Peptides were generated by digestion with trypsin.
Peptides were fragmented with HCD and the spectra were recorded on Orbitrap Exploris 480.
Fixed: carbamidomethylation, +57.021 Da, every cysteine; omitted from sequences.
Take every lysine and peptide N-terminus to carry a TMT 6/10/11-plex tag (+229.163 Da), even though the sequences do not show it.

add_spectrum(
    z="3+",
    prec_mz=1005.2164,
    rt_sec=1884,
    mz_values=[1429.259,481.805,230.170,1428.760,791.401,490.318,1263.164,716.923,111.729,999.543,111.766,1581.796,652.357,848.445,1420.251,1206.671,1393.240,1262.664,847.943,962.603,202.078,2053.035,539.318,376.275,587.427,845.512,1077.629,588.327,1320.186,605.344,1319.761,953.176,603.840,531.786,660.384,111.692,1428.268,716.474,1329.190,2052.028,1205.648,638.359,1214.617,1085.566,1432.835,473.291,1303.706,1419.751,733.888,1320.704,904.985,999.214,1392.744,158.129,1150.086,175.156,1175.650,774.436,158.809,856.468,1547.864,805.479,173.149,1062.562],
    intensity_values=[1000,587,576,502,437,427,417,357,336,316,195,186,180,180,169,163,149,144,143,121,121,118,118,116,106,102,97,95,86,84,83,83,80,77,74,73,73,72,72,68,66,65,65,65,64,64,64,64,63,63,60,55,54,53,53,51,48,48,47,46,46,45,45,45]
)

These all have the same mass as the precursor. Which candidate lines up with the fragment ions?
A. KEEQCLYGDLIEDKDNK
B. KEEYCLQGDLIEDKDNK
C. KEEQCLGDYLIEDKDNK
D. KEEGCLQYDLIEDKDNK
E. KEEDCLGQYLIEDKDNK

The answer is D.

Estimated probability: 99%
Peak annotations:
230.170 → cleaved tag
376.275 → y1
473.291 → y2-NH3
481.805 → y4++
490.318 → y2
531.786 → b5++
539.318 → y5++
587.427 → b1
588.327 → b6++
603.840 → y6++
605.344 → y3
652.357 → b7++
660.384 → y7++
716.474 → b2
716.923 → y8++
733.888 → b8++
774.436 → y9++
791.401 → b9++
845.512 → b3
847.943 → b10++
848.445 → b10++ isotope
962.603 → y4
999.214 → parent-H2O+++
999.543 → parent-NH3+++
1062.562 → b5
1077.629 → y5
1175.650 → b6
1206.671 → y6
1262.664 → b15++
1263.164 → b15++ isotope
1303.706 → b7
1319.761 → y7
1432.835 → y8
1547.864 → y9
1581.796 → b9
2052.028 → b13
2053.035 → b13 isotope